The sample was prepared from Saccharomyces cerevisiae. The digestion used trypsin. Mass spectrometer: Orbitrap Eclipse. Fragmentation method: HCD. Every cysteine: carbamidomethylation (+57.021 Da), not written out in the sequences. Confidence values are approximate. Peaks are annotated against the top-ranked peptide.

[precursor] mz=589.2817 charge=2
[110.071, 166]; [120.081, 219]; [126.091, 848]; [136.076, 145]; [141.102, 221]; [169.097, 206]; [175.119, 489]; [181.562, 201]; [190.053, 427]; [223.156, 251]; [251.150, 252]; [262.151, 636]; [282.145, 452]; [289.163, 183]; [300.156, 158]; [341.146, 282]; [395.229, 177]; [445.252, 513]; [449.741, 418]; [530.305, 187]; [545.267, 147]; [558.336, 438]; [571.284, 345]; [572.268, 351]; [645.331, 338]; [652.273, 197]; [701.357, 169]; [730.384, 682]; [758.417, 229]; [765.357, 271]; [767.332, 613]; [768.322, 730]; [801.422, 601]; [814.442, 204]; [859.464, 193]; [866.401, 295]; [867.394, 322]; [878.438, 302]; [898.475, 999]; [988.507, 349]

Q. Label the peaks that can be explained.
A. 175.119 (y1), 190.053 (b1), 289.163 (y2), 530.305 (y4), 645.331 (y5), 758.417 (y6), 859.464 (y7), 988.507 (y8)

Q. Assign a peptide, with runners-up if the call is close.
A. [Acetyl]-M[Oxidation]ETIDIQNR
Reliability: confident
Not ruled out: nothing close

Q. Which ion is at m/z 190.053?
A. The peak at m/z 190.053 is b1: the first residue (M), charge 1+.